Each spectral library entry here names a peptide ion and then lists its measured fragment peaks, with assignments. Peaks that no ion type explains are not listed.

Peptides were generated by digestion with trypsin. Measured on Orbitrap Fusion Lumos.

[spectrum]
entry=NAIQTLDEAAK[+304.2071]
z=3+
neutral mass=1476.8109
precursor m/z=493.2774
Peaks
186.087; 0.15 <b2>
261.682; 0.05 <y2^2>
282.144; 0.04 <b3-NH3>
299.171; 0.26 <b3>
305.214; 0.09 <intact tag>
316.115; 0.03 <int(DEA)>
325.186; 0.06 <int(IQT-H2O)>
343.197; 0.05 <int(IQT)>
427.229; 0.05 <b4>
451.320; 1.00 <y1>
458.224; 0.06 <int(QTLD)>
510.263; 0.08 <b5-H2O>
511.252; 0.03 <b5-NH3>
522.357; 0.68 <y2>
528.278; 0.10 <b5>
593.394; 0.20 <y3>
722.436; 0.04 <y4>
756.387; 0.05 <b7>
837.463; 0.05 <y5>
Match confidence: 99%

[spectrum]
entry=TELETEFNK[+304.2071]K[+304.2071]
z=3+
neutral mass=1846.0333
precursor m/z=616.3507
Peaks
203.102; 0.57 <a2>
213.087; 0.08 <b2-H2O>
215.139; 0.13 <int(EL-CO)>
231.097; 1.00 <b2>
243.134; 0.16 <int(EL)>
305.214; 0.15 <intact tag>
326.171; 0.11 <b3-H2O>
344.181; 0.21 <b3>
442.314; 0.20 <y2^2>
451.320; 0.42 <y1>
473.223; 0.05 <b4>
499.336; 0.42 <y3^2>
572.870; 0.68 <y4^2>
628.386; 0.05 <y5-H2O^2>
637.390; 0.33 <y5^2>
687.915; 0.56 <y6^2>
743.430; 0.12 <y7-H2O^2>
752.436; 0.32 <y7^2>
808.977; 0.22 <y8^2>
Match confidence: 99%

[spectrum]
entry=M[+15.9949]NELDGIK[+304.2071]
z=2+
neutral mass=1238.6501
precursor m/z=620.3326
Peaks
245.059; 0.11 <b2-NH3>
262.085; 0.58 <b2>
286.140; 0.03 <int(LDG)>
305.214; 0.04 <intact tag>
327.129; 0.17 <b3-CH4SO>
357.177; 0.05 <int(NEL)>
373.118; 0.04 <b3-H2O>
374.101; 0.10 <b3-NH3>
391.128; 0.63 <b3>
440.213; 0.04 <b4-CH4SO>
451.320; 1.00 <y1>
476.216; 0.04 <a4>
504.212; 0.03 <b4>
564.405; 0.15 <y2>
718.437; 0.07 <y4-H2O>
736.453; 0.59 <y4>
849.538; 0.38 <y5>
960.568; 0.06 <y6-H2O>
978.578; 0.08 <y6>
Match confidence: 99%

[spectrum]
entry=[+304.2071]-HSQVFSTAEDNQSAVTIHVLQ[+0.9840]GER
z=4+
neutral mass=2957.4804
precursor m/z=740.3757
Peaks
221.640; 0.10 <b1^2>
304.161; 1.00 <y2>
305.213; 0.12 <intact tag>
320.179; 0.27 <b3-H2O^2>
329.185; 0.57 <b3^2>
361.181; 0.11 <y3>
378.720; 0.32 <b4^2>
442.274; 0.11 <b1>
452.253; 0.10 <b5^2>
529.302; 0.09 <b2>
603.307; 0.11 <y5>
657.362; 0.11 <b3>
702.373; 0.10 <y6>
839.436; 0.30 <y7>
1053.562; 0.21 <y9>
1152.636; 0.10 <y10>
1310.701; 0.12 <y12>
1319.657; 0.76 <b22-NH3^2>
Match confidence: 98%